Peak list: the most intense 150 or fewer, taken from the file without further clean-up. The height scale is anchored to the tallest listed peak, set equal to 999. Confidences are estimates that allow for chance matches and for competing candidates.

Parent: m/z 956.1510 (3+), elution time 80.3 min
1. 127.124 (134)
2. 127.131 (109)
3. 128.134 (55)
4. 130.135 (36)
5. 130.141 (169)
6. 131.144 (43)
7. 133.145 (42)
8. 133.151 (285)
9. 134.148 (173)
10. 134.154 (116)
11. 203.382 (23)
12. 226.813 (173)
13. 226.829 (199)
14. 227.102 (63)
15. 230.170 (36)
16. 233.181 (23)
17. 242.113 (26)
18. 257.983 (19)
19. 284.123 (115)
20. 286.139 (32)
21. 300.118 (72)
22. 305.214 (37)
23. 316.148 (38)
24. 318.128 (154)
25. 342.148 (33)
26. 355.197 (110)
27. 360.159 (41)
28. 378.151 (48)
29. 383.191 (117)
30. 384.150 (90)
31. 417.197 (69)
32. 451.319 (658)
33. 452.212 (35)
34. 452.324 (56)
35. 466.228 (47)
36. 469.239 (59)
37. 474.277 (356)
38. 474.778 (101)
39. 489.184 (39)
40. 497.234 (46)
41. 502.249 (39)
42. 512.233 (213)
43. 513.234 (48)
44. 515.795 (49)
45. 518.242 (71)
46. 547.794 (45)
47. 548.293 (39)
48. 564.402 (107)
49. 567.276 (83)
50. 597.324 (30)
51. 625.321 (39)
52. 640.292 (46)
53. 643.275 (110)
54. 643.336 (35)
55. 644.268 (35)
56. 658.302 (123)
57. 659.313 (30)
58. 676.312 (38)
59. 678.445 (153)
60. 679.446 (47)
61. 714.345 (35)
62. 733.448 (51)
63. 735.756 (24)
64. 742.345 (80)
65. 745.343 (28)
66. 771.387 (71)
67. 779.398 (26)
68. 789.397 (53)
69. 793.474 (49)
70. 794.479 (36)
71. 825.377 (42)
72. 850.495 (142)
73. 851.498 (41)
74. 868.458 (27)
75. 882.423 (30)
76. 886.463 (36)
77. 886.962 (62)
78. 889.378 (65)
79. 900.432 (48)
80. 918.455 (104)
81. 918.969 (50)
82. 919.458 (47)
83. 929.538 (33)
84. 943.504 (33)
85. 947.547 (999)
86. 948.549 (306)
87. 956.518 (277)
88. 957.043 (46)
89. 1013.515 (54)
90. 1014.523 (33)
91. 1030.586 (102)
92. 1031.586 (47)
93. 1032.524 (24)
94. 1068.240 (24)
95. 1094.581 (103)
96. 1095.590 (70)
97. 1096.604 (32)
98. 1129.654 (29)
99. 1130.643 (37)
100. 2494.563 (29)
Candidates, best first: {"TTDVTGTIELPEGVEMVM[Oxidation]PGDNIK[TMTpro]": 0.99}
Molecular formula: C116[13C]7H205N27[15N]2O44S2
Calculated monoisotopic mass: 2865.4312 Da
Matched intensity: 74%
Residues the ladder does not order: T1-D3, G6-T7, E9-M16
Peak assignments: 127.124 = reporter | 127.131 = reporter | 128.134 = reporter | 130.135 = reporter | 130.141 = reporter | 131.144 = reporter | 133.145 = reporter | 133.151 = reporter | 134.148 = reporter | 134.154 = reporter | 227.102 = int PE | 284.123 = int PEG | 286.139 = int EGV | 300.118 = b3-H2O | 305.214 = cleaved tag | 316.148 = int TDV | 318.128 = b3 | 342.148 = int VEM-H2O | 360.159 = int VEM | 378.151 = int MVM[Oxidation] | 383.191 = int PEGV | 384.150 = int PGDN | 417.197 = b4 | 451.319 = y1 | 452.324 = y1 iso1 | 474.277 = y6++ | 474.778 = y6++ iso1 | 497.234 = int PGDNI | 512.233 = int PEGVE | 513.234 = int PEGVE iso1 | 515.795 = y7-CH4SO++ | 518.242 = b5 | 547.794 = y7++ | 548.293 = y7++ iso1 | 564.402 = y2 | 597.324 = y8++ | 643.275 = int PEGVEM | 658.302 = b7-H2O | 676.312 = b7 | 678.445 = y3 | 679.446 = y3 iso1 | 771.387 = b8-H2O | 789.397 = b8 | 793.474 = y4 | 794.479 = y4 iso1 | 850.495 = y5 | 851.498 = y5 iso1 | 900.432 = b9-H2O | 929.538 = y6-H2O | 947.547 = y6 | 948.549 = y6 iso1 | 1013.515 = b10-H2O | 1014.523 = b10-H2O iso1 | 1030.586 = y7-CH4SO | 1031.586 = y7-CH4SO iso1 | 1094.581 = y7 | 1095.590 = y7 iso1 | 1129.654 = y8-CH4SO

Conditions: Cleavage enzyme: trypsin. These spectra were measured on Orbitrap Fusion Lumos.